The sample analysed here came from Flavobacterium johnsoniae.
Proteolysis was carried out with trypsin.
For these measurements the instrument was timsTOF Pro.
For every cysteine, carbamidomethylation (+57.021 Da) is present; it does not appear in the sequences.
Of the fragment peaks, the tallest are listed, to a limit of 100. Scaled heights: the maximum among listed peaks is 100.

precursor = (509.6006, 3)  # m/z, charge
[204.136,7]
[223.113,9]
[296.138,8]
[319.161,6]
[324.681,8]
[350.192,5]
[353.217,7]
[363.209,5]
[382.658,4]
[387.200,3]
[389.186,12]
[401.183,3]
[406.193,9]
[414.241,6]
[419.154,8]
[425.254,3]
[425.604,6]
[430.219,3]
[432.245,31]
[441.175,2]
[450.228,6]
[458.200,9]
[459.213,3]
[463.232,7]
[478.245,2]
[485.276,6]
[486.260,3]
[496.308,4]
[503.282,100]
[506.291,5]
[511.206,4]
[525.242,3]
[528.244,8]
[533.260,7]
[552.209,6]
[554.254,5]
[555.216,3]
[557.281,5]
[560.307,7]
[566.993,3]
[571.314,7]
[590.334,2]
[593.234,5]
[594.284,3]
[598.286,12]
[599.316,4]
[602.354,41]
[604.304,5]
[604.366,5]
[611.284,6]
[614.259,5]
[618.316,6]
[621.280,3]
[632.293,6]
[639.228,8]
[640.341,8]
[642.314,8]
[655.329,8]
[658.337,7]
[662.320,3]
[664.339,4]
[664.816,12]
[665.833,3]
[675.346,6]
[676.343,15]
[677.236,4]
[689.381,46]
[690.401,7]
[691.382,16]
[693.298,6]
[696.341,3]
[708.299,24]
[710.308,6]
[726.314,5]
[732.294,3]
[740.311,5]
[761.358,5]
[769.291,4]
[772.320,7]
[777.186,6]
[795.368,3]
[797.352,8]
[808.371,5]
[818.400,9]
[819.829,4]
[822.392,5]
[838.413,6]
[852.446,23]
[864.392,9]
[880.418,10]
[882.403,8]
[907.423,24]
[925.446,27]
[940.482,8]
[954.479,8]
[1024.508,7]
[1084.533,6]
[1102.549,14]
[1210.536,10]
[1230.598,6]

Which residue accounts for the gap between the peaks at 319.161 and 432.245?
The gap is 113.084, which matches leucine or isoleucine (L/I), residue mass 113.084.

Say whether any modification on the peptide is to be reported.
No, none to report.

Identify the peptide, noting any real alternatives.
  AKPQYSYSVALDGK, 99%

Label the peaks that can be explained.
204.136	y2+
319.161	y3+
432.245	y4+
503.282	y5+
602.354	y6+
689.381	y7+
852.446	y8+
1102.549	y10+
1230.598	y11+
664.339	y12++
425.254	b4+
675.346	b6+
838.413	b7+
925.446	b8+
463.232	b8++
1024.508	b9+
662.320	b12++
414.241	y4-H2O+
485.276	y5-H2O+
486.260	y5-NH3+
1084.533	y10-H2O+
655.329	y12-H2O++
907.423	b8-H2O+
726.314	internal PQYSYS

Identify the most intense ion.
The signal at m/z 503.282 corresponds to y5+, namely the last 5 residues (ALDGK), charge 1+.

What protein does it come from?
Signal peptidase I (BKM63_02345, A0A1J7CBE9), residues 283 to 296 (not unique: other genes encoding it, 1).

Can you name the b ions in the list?
b4, b6, b7, b8, b9 and b12.

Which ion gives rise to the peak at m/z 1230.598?
The ion at m/z 1230.598 is y11+, corresponding to the last 11 residues (QYSYSVALDGK), charge 1+.